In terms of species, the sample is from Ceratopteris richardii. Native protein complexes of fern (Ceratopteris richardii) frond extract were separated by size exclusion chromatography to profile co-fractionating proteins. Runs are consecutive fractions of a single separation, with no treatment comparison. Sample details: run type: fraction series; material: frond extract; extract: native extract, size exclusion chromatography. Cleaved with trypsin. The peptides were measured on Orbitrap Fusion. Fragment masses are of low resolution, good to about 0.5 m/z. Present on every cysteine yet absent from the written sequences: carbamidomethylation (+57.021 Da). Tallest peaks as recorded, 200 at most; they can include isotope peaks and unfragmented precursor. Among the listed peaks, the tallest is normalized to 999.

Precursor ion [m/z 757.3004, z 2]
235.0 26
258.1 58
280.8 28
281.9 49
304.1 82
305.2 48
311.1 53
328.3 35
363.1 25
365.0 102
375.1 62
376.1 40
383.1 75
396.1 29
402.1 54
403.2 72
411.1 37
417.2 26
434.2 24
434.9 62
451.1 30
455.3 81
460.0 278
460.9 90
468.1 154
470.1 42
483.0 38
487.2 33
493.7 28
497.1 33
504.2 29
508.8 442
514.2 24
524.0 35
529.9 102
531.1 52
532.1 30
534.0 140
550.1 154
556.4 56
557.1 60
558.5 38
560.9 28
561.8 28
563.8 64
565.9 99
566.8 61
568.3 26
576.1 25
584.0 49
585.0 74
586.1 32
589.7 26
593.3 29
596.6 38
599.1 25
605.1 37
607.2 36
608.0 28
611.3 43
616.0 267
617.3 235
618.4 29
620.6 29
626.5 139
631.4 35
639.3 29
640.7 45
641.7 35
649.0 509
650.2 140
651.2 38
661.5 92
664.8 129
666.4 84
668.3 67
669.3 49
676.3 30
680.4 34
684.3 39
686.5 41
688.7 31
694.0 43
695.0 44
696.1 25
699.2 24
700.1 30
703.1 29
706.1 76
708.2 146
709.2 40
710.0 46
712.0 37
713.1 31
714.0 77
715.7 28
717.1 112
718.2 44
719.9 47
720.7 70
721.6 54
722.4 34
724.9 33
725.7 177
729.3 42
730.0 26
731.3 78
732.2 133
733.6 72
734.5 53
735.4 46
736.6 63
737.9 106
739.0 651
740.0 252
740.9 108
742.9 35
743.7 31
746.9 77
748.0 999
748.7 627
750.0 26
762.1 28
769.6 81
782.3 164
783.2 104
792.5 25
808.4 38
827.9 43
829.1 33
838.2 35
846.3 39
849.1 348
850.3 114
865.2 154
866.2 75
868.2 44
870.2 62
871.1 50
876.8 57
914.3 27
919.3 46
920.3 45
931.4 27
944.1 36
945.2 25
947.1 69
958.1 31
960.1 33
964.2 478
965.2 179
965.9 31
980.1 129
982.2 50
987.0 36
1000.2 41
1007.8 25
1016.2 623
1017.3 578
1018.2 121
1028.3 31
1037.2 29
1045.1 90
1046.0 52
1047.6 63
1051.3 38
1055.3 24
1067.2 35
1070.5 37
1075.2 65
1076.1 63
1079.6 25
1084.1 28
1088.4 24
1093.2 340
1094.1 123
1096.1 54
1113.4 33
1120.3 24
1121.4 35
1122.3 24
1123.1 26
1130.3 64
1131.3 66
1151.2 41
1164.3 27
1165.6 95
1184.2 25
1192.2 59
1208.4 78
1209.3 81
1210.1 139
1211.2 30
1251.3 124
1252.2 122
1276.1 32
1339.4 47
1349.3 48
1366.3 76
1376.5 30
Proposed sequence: FDSAEDTVDDDER
Posterior probability: 99%
Other candidates: n/a
PTMs: none
Mass error: +0.7 ppm
Intensity explained: 19%
Precursor neutral mass: 1512.586 Da
Assigned peaks:
- y2, 304.1
- y4, 534.0
- b5, 550.1
- y5, 649.0
- y7, 849.1
- b8, 865.2
- b8 13C, 866.2
- y8, 964.2
- y8 13C, 965.2
- b9, 980.1
- y9, 1093.2
- y9 13C, 1094.1
- y10, 1164.3
- b11-H2O, 1192.2
- b11, 1210.1
- b11 13C, 1211.2
- y11, 1251.3
- y11 13C, 1252.2
- y12, 1366.3